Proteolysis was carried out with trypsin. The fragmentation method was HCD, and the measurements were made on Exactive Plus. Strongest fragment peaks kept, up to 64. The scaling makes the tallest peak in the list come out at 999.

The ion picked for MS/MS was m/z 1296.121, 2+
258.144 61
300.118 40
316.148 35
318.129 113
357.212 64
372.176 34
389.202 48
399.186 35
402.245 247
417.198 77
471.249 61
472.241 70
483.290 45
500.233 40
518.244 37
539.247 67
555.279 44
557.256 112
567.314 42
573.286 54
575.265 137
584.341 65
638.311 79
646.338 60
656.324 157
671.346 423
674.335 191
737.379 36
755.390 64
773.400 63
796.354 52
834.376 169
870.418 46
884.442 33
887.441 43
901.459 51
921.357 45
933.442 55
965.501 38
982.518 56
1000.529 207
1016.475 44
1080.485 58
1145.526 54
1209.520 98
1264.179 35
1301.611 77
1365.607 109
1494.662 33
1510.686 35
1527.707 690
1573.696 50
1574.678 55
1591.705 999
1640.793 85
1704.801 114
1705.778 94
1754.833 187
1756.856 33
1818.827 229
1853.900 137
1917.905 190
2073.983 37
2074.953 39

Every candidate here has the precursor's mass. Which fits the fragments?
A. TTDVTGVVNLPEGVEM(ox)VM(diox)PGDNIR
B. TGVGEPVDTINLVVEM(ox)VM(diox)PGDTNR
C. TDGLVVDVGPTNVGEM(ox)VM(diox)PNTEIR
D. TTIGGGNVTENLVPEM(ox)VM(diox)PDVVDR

Answer: A
Ion types: b and y; matched: 23 for A, 1 for B, 1 for C and 0 for D.

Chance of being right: 90%
Marked peaks: 402.245 y3; 671.346 y6; 834.376 y7; 933.442 y8; 1080.485 y9; 1209.520 y10; 1365.607 y12; 1494.662 y13; 1591.705 y14; 796.354 y14(2+); 1704.801 y15; 1818.827 y16; 1917.905 y17; 2073.983 y19; 318.129 b3; 417.198 b4; 518.244 b5; 575.265 b6; 674.335 b7; 773.400 b8; 887.441 b9; 1000.529 b10; 2074.953 b20; 1016.475 y9-CH4SO; 1145.526 y10-CH4SO; 1301.611 y12-CH4SO; 1527.707 y14-CH4SO; 1573.696 y14-H2O; 1574.678 y14-NH3; 1754.833 y16-CH4SO; 1853.900 y17-CH4SO; 300.118 b3-H2O; 399.186 b4-H2O; 500.233 b5-H2O; 557.256 b6-H2O; 656.324 b7-H2O; 755.390 b8-H2O; 870.418 b9-NH3; 982.518 b10-H2O; 1640.793 b16-H2O; 389.202 a4; 646.338 a7; 258.144 int(VTG); 316.148 int(TDV); 357.212 int(VTGV)